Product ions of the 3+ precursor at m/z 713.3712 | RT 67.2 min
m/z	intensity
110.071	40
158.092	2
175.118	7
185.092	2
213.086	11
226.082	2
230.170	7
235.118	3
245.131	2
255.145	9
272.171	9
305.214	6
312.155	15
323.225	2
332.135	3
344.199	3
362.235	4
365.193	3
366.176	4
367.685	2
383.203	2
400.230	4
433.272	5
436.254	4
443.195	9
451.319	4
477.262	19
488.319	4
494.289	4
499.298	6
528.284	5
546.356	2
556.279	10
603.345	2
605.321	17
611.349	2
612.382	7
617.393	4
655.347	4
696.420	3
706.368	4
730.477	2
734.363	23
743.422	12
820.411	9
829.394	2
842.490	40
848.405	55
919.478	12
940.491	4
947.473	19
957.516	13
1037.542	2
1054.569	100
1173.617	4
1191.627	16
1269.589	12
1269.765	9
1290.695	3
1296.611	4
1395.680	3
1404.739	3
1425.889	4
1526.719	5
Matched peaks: {"y1+": 175.12, "y2+": 272.17, "y3+": 400.23, "y4+": 499.30, "y5+": 612.38, "y6+": 743.42, "y7+": 842.49, "y8+": 957.52, "y9+": 1054.57, "y10+": 1191.63, "y11+": 1290.70, "y12+": 1404.74, "b1+": 362.24, "b2+": 477.26, "b3+": 605.32, "b4+": 734.36, "b5+": 848.41, "b6+": 947.47, "b9+": 1296.61, "b10+": 1395.68, "b11+": 1526.72, "b12++": 820.41, "y1-NH3+": 158.09, "y2-NH3+": 255.15, "y3-NH3+": 383.20, "y8-NH3+": 940.49, "y9-NH3+": 1037.54, "y10-H2O+": 1173.62, "a4+": 706.37, "a6+": 919.48, "internal PD-CO": 185.09, "internal PD": 213.09, "internal HP": 235.12, "internal ML": 245.13, "internal PDV": 312.16, "internal VML": 344.20, "internal PDVM": 443.20, "internal PDVML": 556.28, "internal PDVMLV": 655.35, "Imm-H": 110.07, "whole tag": 305.21}
First choice: [+304.2071]-GDQENVHPDVMLVQPR
Match probability: 0.99
Runners-up: none
Molecular formula: C85[13C]7H149N25[15N]2O29S
Monoisotopic mass: 2137.0911 Da
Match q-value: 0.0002
Source protein: Importin subunit beta-1 (Kpnb1, P70168)
Organism: Mus musculus
Order taken from the database: none

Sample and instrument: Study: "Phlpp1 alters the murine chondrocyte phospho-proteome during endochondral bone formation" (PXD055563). Species: Mus musculus. The sample: material: chondrocytes; extract: total protein (unenriched); fraction: 03. Enzymatic digestion was performed using trypsin. Source instrument: Orbitrap Fusion Lumos.